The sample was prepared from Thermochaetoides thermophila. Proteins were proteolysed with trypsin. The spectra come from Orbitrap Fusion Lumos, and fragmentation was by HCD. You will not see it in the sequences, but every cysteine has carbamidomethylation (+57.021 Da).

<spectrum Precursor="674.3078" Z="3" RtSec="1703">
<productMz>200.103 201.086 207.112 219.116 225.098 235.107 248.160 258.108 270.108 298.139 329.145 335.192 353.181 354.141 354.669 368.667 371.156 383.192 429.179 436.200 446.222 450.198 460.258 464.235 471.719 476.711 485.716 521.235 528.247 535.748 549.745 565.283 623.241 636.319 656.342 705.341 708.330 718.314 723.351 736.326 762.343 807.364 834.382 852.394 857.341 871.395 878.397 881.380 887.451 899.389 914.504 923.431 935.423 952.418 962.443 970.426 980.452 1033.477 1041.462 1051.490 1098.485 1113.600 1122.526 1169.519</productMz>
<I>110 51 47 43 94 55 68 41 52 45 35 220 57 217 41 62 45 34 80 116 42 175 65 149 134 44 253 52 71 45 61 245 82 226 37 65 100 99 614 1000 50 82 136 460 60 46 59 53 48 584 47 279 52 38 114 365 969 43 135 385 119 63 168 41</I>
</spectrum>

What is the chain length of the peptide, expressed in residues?
Peptide length = 20 residues.

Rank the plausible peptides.
SHEPDGLYAAGAESATESTK
Estimated probability: 0.99

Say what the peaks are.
{"248.160": "y2", "335.192": "y3", "464.235": "y4", "565.283": "y5", "636.319": "y6", "723.351": "y7", "852.394": "y8", "923.431": "y9", "980.452": "y10", "1051.490": "y11", "1122.526": "y12", "225.098": "b2", "354.141": "b3", "623.241": "b6", "736.326": "b7", "368.667": "b7²⁺", "899.389": "b8", "450.198": "b8²⁺", "970.426": "b9", "485.716": "b9²⁺", "1041.462": "b10", "521.235": "b10²⁺", "1098.485": "b11", "549.745": "b11²⁺", "1169.519": "b12", "446.222": "y4-H2O", "705.341": "y7-H2O", "962.443": "y10-H2O", "1033.477": "y11-H2O", "718.314": "b7-H2O", "881.380": "b8-H2O", "952.418": "b9-H2O", "476.711": "b9-H2O²⁺", "708.330": "a7", "871.395": "a8", "200.103": "int(AAG)", "201.086": "int(AE)", "207.112": "int(YA-CO)", "235.107": "int(YA)", "258.108": "int(GAE)", "270.108": "int(PDG)", "329.145": "int(AGAE)", "383.192": "int(PDGL)"}

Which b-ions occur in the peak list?
b2, b3, b6, b7, b8, b9, b10, b11 and b12.